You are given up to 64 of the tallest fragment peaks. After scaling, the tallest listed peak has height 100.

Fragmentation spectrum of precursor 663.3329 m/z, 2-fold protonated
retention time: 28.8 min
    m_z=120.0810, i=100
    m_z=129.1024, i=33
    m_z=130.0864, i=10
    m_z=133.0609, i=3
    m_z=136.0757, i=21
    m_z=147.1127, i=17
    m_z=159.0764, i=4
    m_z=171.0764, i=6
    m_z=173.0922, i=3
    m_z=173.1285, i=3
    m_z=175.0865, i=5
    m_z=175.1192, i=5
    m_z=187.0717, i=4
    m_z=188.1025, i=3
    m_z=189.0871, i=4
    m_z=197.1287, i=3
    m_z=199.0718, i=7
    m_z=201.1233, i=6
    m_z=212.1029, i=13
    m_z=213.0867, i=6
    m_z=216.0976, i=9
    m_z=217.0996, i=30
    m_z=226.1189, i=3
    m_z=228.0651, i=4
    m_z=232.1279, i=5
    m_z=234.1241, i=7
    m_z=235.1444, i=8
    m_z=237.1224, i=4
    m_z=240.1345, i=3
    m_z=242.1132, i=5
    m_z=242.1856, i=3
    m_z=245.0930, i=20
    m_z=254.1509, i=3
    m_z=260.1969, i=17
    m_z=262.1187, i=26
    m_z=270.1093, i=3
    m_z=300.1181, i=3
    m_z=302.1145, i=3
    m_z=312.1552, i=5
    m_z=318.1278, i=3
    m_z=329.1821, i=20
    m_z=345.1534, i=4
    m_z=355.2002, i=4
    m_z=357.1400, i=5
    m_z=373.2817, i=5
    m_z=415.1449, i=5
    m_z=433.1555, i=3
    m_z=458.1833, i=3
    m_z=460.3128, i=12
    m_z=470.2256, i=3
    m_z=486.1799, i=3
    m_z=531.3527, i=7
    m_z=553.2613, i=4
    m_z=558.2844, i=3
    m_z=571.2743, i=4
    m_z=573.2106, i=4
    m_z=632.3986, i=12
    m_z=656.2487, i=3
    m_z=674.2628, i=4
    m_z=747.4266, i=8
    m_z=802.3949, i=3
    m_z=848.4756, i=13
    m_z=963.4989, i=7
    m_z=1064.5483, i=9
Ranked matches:
1) FNTDTDTASIIK (prob. 99%)
Modifications: none | Molecular formula: C57H92N14O22 | Theoretical neutral mass: 1324.6511 Da | Explained intensity: 61% | Cleavages seen: 10 of 11 | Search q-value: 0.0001 | Measured neutral mass: 1324.651 Da | Order not shown by the fragments: F1-N2
Fragment matches:
  120.0810 imm F
  129.1024 y1-H2O
  130.0864 y1-NH3
  147.1127 y1
  159.0764 internal AS
  173.0922 internal TA
  173.1285 internal SI-CO
  188.1025 internal NT-CO
  201.1233 internal SI
  216.0976 internal NT
  234.1241 a2
  242.1856 y2-H2O
  245.0930 b2-NH3
  260.1969 y2
  262.1187 b2
  300.1181 internal TDT-H2O
  318.1278 internal TDT
  345.1534 b3-H2O
  373.2817 y3
  433.1555 internal TDTD
  460.3128 y4
  531.3527 y5
  632.3986 y6
  747.4266 y7
  848.4756 y8
  963.4989 y9
  1064.5483 y10

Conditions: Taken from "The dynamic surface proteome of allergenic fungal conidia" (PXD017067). Recorded for this sample: organism: Alternaria alternata; material: resting conidia. Digestion of the proteins employed trypsin. These spectra were measured on Q Exactive.